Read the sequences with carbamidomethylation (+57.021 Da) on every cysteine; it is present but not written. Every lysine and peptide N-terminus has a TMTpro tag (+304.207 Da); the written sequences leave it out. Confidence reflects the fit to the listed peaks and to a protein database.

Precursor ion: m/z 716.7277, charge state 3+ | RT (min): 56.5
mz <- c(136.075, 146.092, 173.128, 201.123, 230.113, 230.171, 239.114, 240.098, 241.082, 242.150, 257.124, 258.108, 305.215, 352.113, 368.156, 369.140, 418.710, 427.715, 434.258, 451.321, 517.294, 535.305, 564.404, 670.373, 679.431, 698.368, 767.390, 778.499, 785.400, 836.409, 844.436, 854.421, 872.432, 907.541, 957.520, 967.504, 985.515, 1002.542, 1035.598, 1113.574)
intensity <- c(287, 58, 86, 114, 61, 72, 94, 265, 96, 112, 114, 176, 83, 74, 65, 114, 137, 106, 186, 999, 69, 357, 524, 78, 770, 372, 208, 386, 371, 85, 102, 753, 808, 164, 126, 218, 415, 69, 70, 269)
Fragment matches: 451.321 = y1 +K, 564.404 = y2 +I, 679.431 = y3 +D, 778.499 = y4 +V, 907.541 = y5 +E, 1035.598 = y6 +Q, 434.258 = b1 +E, 535.305 = b2 +T, 698.368 = b3 +Y, 785.400 = b4 +S, 872.432 = b5 +S, 985.515 = b6 +L, 1113.574 = b7 +Q, 517.294 = b2-H2O, 767.390 = b4-H2O, 854.421 = b5-H2O, 967.504 = b6-H2O, 670.373 = a3, 844.436 = a5, 957.520 = a6, 173.128 = internal SL-CO, 201.123 = internal SL, 230.113 = internal QE-CO, 240.098 = internal QE-H2O, 242.150 = internal LQ, 257.124 = internal QQ, 258.108 = internal QE, 136.075 = imm(Y), 305.215 = cleaved tag
Peptide: ETYSSLQQEVDIK
Estimated probability: 99%
Mods: only the fixed ones; Elemental formula: C82[13C]14H156N18[15N]4O32; Calculated mass: 2147.1607 Da; Precursor mass error: +0.3 ppm; Backbone bonds with an ion: 12 of 12; Organism: Homo sapiens; Measured neutral mass: 2147.161 Da

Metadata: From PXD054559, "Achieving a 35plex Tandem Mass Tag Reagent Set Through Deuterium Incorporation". Taxon: Homo sapiens. Sample details: material: cells. Proteins were digested with trypsin. The method of fragmentation was HCD.